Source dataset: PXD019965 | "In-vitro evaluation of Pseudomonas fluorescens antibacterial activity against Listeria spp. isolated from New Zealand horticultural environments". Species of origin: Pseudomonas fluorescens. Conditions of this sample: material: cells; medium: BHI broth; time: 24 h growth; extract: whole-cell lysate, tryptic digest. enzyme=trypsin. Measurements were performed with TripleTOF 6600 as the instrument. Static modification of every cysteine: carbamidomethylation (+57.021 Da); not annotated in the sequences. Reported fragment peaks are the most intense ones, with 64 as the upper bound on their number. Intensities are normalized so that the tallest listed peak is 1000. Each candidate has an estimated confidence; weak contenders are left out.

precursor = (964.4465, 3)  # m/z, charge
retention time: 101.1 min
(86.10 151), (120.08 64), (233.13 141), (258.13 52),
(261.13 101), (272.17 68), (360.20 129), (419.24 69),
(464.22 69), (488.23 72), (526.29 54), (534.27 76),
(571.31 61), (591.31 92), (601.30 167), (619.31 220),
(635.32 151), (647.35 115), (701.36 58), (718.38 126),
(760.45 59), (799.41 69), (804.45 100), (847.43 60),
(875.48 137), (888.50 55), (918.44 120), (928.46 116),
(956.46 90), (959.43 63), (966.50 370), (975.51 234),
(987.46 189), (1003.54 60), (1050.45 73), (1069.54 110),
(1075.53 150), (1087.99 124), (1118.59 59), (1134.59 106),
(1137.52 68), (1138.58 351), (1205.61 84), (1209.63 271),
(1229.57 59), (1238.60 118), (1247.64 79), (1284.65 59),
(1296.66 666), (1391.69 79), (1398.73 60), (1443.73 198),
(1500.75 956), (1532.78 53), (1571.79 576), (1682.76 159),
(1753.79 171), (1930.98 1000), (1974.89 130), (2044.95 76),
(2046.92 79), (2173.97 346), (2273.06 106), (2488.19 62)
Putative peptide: AGFETLVEAGYAPEM[Oxidation]AYFECLHELK
P(correct): 0.90
Elemental formula: C131H191N29O41S2 | Error: -0.6 ppm | Matched intensity: 25% | Cleavages seen: 11 of 24 | Measured neutral mass: 2890.318 Da
Identified fragments: 2173.97 y18; 619.31 b6; 987.46 y16++; 1753.79 y14; 601.30 b6-H2O; 1682.76 y13; 86.10 imm L/I; 1075.53 y8; 718.38 b7; 918.44 b9; 1238.60 y9; 928.46 y7; 2273.06 y19; 2044.95 y17; 799.41 y6; 120.08 imm F; 847.43 b8; 526.29 y4; 258.13 b3-H2O